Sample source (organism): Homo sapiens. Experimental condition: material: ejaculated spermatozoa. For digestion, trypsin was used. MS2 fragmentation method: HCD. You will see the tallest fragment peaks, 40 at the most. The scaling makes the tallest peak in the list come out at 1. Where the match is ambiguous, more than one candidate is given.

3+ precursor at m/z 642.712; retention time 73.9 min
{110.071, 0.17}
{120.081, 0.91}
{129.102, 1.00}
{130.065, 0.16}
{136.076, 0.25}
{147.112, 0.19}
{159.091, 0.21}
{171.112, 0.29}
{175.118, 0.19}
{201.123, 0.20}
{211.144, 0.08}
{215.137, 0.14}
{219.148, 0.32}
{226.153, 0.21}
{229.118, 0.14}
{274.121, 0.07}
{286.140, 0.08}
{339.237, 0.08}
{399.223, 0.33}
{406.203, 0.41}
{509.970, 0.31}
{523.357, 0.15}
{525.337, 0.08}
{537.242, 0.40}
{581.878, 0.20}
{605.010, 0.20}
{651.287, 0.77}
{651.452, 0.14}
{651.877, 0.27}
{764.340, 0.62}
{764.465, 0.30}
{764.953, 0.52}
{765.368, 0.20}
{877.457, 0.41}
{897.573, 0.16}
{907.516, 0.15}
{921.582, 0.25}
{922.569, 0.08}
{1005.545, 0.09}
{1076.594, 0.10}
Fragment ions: 175.118: y1 | 406.203: y4 | 537.242: y5 | 651.287: y6 | 877.457: y8 | 1005.545: y9 | 1076.594: y10 | 651.877: y12^2 | 171.112: b2 | 399.223: b4 | 921.582: b9 | 525.337: b10^2 | 581.878: b11^2 | 286.140: internal GLD | 339.237: internal PKL | 523.357: internal PKLLA | 651.452: internal PKLLAK
Ranked matches: {"LGLDPKLLAKILNMSSGR": "firm, 99%"}
Molecular formula: C85H152N24O24S | Calculated monoisotopic mass: 1925.1132 Da | Bonds covered: 11 of 17 | Protein: 3-hydroxyisobutyrate dehydrogenase, mitochondrial (HIBADH, P31937) | Protein's organism: Homo sapiens | Neutral mass: 1925.114 Da | Stretches of unproven order: L1-G2, L3-D4, P5-K6, S15-G17